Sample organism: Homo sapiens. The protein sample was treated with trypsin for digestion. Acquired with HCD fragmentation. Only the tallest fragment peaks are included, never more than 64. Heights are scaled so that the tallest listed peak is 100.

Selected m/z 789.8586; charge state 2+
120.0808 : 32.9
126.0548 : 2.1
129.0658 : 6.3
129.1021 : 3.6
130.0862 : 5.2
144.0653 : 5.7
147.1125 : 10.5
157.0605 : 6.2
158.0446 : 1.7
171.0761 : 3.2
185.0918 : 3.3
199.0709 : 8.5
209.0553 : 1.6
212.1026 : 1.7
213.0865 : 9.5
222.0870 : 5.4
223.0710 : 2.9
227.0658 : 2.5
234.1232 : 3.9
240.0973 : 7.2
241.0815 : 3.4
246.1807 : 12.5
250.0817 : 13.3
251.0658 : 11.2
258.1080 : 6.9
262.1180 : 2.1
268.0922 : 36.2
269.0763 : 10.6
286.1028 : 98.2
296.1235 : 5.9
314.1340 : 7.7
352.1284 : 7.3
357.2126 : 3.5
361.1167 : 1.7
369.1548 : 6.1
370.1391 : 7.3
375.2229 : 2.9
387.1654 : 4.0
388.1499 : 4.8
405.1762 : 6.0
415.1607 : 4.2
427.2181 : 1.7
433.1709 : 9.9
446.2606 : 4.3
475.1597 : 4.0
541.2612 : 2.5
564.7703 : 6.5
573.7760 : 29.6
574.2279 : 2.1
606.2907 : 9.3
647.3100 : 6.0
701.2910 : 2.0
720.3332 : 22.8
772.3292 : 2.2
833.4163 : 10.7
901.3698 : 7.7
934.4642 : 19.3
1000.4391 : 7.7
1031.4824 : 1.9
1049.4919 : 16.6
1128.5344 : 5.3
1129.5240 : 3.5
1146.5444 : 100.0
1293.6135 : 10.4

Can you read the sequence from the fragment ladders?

Precursor m/z = 789.8586, charge = 2+, neutral mass = 1577.703 Da.

y ions, from the C-terminus, starting at water plus a proton (19.018):
y1 147.1125: +128.0947 = K
y2 246.1807: +99.0682 = V
y3 375.2229: +129.0422 = E
y4 446.2606: +71.0377 = A
y5 606.2907: +160.0301 = C(+57.02)
y6 720.3332: +114.0425 = N
y7 833.4163: +113.0831 = L/I
y8 934.4642: +101.0479 = T
y9 1049.4919: +115.0277 = D
y10 1146.5444: +97.0525 = P
y11 1293.6135: +147.0691 = F
Spacing between the final y ion and MH+: 285.10 = residues not identified by this step

b ions, from the N-terminus, starting at a proton (1.007):
b? 286.1028: +285.0955 = residues not identified by this step
b? 433.1709: +147.0681 = F

Together the steps give (285.0955 Da)FPDTLNC(cam)AEVK, with each open stretch written as its mass. L = Leu or Ile.

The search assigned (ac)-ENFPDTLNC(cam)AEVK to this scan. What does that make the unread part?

(ac)-EN weighs 285.096, for the gap of 285.0955.
Its calculated mass is 1577.703 Da, and the precursor gives 1577.703.

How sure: very high
Ion assignments: y1+ +K 147.1125, y2+ +V 246.1807, y3+ +E 375.2229, y4+ +A 446.2606, y5+ +C(cam) 606.2907, y6+ +N 720.3332, y7+ +L 833.4163, y8+ +T 934.4642, y9+ +D 1049.4919, y10+ +P 1146.5444, y10++ 573.7760, y11+ +F 1293.6135, y11++ 647.3100, b2+ +(ac)-EN 286.1028, b3+ +F 433.1709, y1-H2O+ 129.1021, y1-NH3+ 130.0862, y3-H2O+ 357.2126, y9-H2O+ 1031.4824, y10-H2O+ 1128.5344, y10-NH3+ 1129.5240, y10-H2O++ 564.7703, b2-H2O+ 268.0922, b2-NH3+ 269.0763, b3-H2O+ 415.1607, a1+ 144.0653, a2+ 258.1080, a3+ 405.1762, PD-CO internal 185.0918, PD internal 213.0865, NF-CO internal 234.1232, NF internal 262.1180, PDT-H2O internal 296.1235, PDT internal 314.1340, C(cam)AE internal 361.1167, PDTL internal 427.2181, NC(cam)AE internal 475.1597, PDTLN internal 541.2612, PDTLNC(cam) internal 701.2910, imm F 120.0808